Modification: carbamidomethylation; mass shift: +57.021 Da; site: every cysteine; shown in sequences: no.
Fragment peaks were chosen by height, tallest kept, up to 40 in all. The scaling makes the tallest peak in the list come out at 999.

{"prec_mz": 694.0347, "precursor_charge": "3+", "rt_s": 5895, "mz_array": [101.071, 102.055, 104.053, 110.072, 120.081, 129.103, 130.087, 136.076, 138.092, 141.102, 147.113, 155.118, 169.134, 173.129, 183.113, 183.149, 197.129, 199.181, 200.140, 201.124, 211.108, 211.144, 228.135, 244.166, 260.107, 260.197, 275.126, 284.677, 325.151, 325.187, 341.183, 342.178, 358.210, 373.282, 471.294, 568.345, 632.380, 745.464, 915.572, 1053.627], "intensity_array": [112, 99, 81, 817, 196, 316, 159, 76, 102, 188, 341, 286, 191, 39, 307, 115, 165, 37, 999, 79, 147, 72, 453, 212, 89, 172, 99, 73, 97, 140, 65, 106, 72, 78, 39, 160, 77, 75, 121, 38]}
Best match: NLNLNDESQHGLLMQLLK (0.90)
Molecular formula: C89H150N26O29S
Explained intensity: 61%
Cleavages seen: 8 of 17
Taxon: Mus musculus
Observed mass: 2079.082 Da
Order not fixed by the main ion series: N1-L2, L4-H10, G11-L12, M14-Q15
Labelled peaks: 101.071 = immonium Q; 102.055 = immonium E; 104.053 = immonium M; 110.072 = immonium H; 129.103 = y1-H2O; 130.087 = y1-NH3; 147.113 = y1; 200.140 = a2; 211.108 = b2-NH3; 228.135 = b2; 260.107 = int MQ; 260.197 = y2; 325.151 = b3-NH3; 342.178 = b3; 373.282 = y3; 632.380 = y5; 745.464 = y6; 915.572 = y8

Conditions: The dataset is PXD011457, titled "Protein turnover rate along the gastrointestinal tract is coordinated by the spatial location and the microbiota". The sample derives from Mus musculus. Recorded for this sample: fraction: SAX fraction pH 3. The protein sample was treated with trypsin for digestion. Note that fragmentation was by HCD.